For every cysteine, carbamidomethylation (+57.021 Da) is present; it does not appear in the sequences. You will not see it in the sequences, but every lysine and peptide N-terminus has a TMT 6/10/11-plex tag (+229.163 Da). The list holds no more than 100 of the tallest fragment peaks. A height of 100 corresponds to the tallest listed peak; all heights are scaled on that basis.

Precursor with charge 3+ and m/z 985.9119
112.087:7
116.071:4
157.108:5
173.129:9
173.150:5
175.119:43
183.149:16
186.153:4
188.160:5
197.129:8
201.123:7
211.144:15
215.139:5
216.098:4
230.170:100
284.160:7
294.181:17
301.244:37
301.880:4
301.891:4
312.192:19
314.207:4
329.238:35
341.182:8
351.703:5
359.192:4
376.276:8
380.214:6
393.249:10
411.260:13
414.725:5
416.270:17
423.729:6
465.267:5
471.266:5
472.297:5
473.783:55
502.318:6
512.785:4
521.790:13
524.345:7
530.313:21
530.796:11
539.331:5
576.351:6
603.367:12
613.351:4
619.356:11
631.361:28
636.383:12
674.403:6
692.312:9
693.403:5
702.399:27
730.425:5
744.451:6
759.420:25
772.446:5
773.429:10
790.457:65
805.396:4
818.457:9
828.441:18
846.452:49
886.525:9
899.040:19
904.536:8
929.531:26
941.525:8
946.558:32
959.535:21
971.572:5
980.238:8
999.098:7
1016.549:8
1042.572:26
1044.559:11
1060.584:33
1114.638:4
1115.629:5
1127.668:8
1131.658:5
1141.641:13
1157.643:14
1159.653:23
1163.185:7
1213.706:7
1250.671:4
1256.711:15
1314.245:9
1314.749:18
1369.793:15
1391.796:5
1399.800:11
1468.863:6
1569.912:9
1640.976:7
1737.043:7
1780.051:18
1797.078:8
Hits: {"VSNTAGSITVPITVIVLDRPGPPGPIR": "confident, 99%"}
Modifications: only the fixed ones; Formula: C130[13C]4H228N35[15N]O38; Monoisotopic mass: 2954.7120 Da; Share of listed intensity explained: 83%; Bond coverage: 19 of 26; Termini: one end was not made by the enzyme
Fragment ions:
230.170 cleaved tag
790.457 y8
473.783 y9++
846.452 b7
175.119 y1
301.244 a1
329.238 b1
1060.584 b9
946.558 y9
631.361 b4
702.399 b5
929.531 y9-NH3
1042.572 b9-H2O
759.420 b6
1159.653 b10
530.313 b3
959.535 b8
312.192 int PIT
899.040 y17++
1780.051 y17-NH3
828.441 b7-H2O
1314.749 y26++ isotope
416.270 b2
294.181 int PIT-H2O
183.149 int PI-CO
211.144 int PI
1256.711 b11
1369.793 b12
1157.643 y11-NH3
1141.641 b10-H2O
411.260 int ITVP
603.367 a4
636.383 y6
1044.559 y10-NH3
619.356 y6-NH3
773.429 y8-NH3
1314.245 y26++
818.457 a7
1569.912 b14
173.129 int SI-CO
197.129 int VP
1127.668 y22++
1797.078 y17
941.525 b8-H2O
980.238 prec-NH3+++
524.345 int PITVI
1213.706 y24++
112.087 Imm-R-NH3
999.098 y19++
1163.185 y23++
201.123 int SI
674.403 a5
502.318 a3
1468.863 y14-NH3
465.267 y9-NH3++
693.403 y7
215.139 int IT
539.331 y5
157.108 y1-H2O
1131.658 a10
216.098 int NT
314.207 int ITV
359.192 int GSIT
613.351 b4-H2O

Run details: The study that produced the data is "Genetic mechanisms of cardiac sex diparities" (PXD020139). Sample species: Mus musculus. The sample: material: heart; mixed conditions: sexes and strains or genotypes in one TMT set; fraction: 3. Proteins were cut into peptides with trypsin. MS2 spectra: HCD, acquired on Q Exactive HF.